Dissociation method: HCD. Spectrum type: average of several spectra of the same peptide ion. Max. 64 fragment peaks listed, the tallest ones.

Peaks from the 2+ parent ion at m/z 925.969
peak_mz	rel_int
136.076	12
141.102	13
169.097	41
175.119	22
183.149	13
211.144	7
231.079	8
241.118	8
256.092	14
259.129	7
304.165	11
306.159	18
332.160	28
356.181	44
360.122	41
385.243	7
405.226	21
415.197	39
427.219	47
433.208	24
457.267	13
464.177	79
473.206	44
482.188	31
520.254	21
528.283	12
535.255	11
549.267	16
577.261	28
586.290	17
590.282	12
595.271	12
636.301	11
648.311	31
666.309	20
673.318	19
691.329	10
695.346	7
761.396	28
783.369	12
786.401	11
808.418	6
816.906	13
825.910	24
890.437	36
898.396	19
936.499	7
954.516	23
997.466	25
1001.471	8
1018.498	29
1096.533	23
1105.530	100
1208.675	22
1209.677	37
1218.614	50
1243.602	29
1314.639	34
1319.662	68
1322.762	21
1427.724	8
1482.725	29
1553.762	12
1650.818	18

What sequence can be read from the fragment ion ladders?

A neutral mass of 1849.923 Da follows from the precursor at m/z 925.969 with charge 2+.

The y series is read from the C-terminus and starts from water plus a proton (19.018):
y1 175.119: +156.101 = R
y2 306.159: +131.040 = M
y3 405.226: +99.067 = V
y4 520.254: +115.028 = D
y5 648.311: +128.057 = Q
y6 761.396: +113.085 = L/I
y7 890.437: +129.041 = E
y8 1018.498: +128.061 = Q
y9 1105.530: +87.032 = S
y10 1218.614: +113.084 = L/I
y11 1319.662: +101.048 = T
y12 1482.725: +163.063 = Y
y13 1553.762: +71.037 = A
y14 1650.818: +97.056 = P
End of the y ladder to MH+: 200.11 = a gap that could be L/I + S, or T + V

Reading, N- to C-terminus: [gap 200.11]PAYTLSQELQDVMR (unresolved stretches are given as masses). L is written for L/I.

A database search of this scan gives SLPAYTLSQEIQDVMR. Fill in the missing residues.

Gap 200.11 -> SL (200.116)
The peptide's calculated mass is 1849.924 Da.

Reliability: very high
Ions assigned: y9 1105.530 | y11 1319.662 | y10 1218.614 | y7 890.437 | y5 648.311 | y8 1018.498 | y12 1482.725 | y6 761.396 | int PAY 332.160 | y14^2+ 825.910 | int PAYT 433.208 | y1 175.119 | y4 520.254 | y3 405.226 | y14 1650.818 | y2 306.159 | y14-H2O^2+ 816.906 | imm(Y) 136.076 | y13 1553.762 | y8-NH3 1001.471